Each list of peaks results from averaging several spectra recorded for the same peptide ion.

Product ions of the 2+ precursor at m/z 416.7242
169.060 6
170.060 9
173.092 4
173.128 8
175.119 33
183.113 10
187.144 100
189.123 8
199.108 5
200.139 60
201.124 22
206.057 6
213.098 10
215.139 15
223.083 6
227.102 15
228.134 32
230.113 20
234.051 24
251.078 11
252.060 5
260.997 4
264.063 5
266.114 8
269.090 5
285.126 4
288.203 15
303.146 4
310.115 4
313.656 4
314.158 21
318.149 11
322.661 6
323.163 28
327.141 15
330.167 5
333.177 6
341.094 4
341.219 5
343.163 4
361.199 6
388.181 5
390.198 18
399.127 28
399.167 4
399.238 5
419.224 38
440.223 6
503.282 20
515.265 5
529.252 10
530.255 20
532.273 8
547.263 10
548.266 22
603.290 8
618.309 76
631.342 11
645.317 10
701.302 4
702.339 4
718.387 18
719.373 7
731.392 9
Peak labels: y3 333.177; y4 390.198; y5 503.282; y6 618.309; y7 731.392; b2 215.139; b3 330.167; a2 187.144; int(LGG) 228.134; int(DLGG) 343.163
Shortlist:
#1 TLDLGGEK (prob. 99%)
Chemical formula: C35H61N9O14
Monoisotopic mass: 831.4338 Da
Explained intensity: 31%
Order taken from the database: G6-K8

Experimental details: This sample is of Escherichia coli origin. Peptides were fragmented with HCD.